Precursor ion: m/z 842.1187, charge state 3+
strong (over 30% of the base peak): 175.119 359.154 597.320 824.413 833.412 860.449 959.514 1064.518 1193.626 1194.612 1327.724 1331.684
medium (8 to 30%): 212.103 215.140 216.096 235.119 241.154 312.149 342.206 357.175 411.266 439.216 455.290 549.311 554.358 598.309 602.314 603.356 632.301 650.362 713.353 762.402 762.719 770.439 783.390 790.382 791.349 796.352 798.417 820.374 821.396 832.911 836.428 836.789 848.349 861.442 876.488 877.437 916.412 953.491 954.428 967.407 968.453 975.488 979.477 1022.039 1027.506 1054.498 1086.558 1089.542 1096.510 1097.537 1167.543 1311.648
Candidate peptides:
1) [Formyl]-VILGAHQEVNLEPHVQEIEVSR (confidence 0.40)
2) anything else (confidence 0.60)
Measured neutral mass: 2523.334 Da
Ions assigned: y10²⁺ (597.320), y10 (1193.626), y7 (860.449), y1 (175.119), b12 (1331.684), y8 (959.514), b4 (411.266), int(IEV) (342.206), b2 (241.154), int(QEV) (357.175), y16²⁺ (953.491), parent-NH3³⁺ (836.428), y5 (603.356)

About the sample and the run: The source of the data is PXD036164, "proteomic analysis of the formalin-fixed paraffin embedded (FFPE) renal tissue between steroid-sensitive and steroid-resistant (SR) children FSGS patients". Species sampled: Homo sapiens. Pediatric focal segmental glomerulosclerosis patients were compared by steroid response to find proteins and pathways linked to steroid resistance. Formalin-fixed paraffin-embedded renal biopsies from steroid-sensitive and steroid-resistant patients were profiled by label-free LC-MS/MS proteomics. The sample: material: kidney biopsy, formalin-fixed paraffin-embedded; clinical group: focal segmental glomerulosclerosis (children). Proteins were proteolysed with trypsin. The peptide ions were fragmented by HCD; the mass spectrometer was Q Exactive HF.